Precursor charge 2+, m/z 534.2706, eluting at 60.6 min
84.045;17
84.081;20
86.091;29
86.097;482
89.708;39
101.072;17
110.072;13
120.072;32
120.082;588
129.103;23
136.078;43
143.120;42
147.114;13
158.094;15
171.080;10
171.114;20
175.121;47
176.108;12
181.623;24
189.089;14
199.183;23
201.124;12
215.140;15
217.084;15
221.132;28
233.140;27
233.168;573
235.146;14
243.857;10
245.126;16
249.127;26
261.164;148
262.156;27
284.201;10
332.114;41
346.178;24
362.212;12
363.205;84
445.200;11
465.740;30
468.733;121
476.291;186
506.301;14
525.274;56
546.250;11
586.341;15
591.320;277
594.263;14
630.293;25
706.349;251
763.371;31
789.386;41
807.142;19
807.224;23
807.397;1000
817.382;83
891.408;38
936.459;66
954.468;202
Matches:
1) LFTDDLTSR (0.99)
Chemical formula: C46H74N12O17
Monoisotopic mass: 1066.5295 Da
Precursor error: -2.7 ppm
Cleavages seen: 8 of 8
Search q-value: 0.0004
Measured neutral mass: 1066.527 Da
Specificity: one end was not made by the enzyme
Residues the ladder does not order: none
Explained peaks: y1+ 175.12, y2+ 262.16, y3+ 363.21, y4+ 476.29, y5+ 591.32, y6+ 706.35, y7+ 807.40, y8+ 954.47, b2+ 261.16, b3+ 362.21, y1-NH3+ 158.09, y2-NH3+ 245.13, y3-NH3+ 346.18, y7-H2O+ 789.39, y8-H2O+ 936.46, y8-H2O++ 468.73, a2+ 233.17, precursor-H2O++ 525.27, internal TS-H2O 171.08, internal TS 189.09, internal TD 217.08, internal FT-CO 221.13, internal FT 249.13, internal TDD 332.11, internal TDDL 445.20, immonium L/I 86.10, immonium F 120.08

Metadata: The sample is from Arabidopsis thaliana. Recorded for this sample: genotype: DCS2 overexpression (YFP tag); treatment: immunoprecipitation bait DCS2 (YFP tag). The proteins underwent trypsin digestion. Recorded with HCD fragmentation (instrument: Orbitrap Fusion).